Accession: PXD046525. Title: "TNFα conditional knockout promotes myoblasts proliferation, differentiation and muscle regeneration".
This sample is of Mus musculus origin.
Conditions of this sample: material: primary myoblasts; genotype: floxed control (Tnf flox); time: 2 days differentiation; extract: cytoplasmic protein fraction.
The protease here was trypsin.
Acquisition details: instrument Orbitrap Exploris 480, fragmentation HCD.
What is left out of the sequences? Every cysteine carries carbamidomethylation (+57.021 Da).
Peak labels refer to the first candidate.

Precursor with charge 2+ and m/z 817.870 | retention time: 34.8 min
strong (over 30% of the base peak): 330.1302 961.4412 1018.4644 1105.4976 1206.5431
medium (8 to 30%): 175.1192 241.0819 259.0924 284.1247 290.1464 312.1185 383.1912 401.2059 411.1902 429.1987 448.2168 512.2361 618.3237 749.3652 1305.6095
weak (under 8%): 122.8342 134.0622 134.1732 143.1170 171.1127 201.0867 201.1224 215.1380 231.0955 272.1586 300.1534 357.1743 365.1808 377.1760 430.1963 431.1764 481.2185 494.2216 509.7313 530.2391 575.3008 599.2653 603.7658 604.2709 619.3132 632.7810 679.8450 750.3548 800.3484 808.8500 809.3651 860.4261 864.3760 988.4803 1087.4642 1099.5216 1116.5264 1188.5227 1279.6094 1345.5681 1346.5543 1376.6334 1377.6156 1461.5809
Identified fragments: 143.1170: AV-CO internal | 171.1127: AV internal | 175.1192: y1 | 201.0867: EA internal | 201.1224: VT internal | 231.0955: a2 | 241.0819: b2-H2O | 259.0924: b2 | 272.1586: AVT internal | 290.1464: y2 | 300.1534: EAV internal | 312.1185: b3-H2O | 330.1302: b3 | 377.1760: y3 | 401.2059: a4 | 411.1902: b4-H2O | 429.1987: b4 | 430.1963: y4-H2O | 448.2168: y4 | 481.2185: y9 2+ | 509.7313: y10 2+ | 512.2361: b5-H2O | 530.2391: b5 | 599.2653: b6-H2O | 603.7658: y12 2+ | 604.2709: y12 2+ isotope | 618.3237: y6 | 749.3652: y7 | 808.8500: precursor-H2O 2+ | 809.3651: precursor-NH3 2+ | 864.3760: y8 | 961.4412: y9 | 1018.4644: y10 | 1087.4642: y11-H2O | 1105.4976: y11 | 1188.5227: y12-H2O | 1206.5431: y12 | 1305.6095: y13 | 1345.5681: b14 | 1376.6334: y14
Top hit: EEAVTSGPDMGLASDR
Confidence: 99%
PTMs: none
Calculated monoisotopic mass: 1633.7254 Da
Bond coverage: 13 of 15
Source protein: Protein scribble homolog (Scrib, Q80U72)
Protein positions: 1417-1432
Protein's organism: Mus musculus
Measured neutral mass: 1633.725 Da
Order not shown by the fragments: G11-L12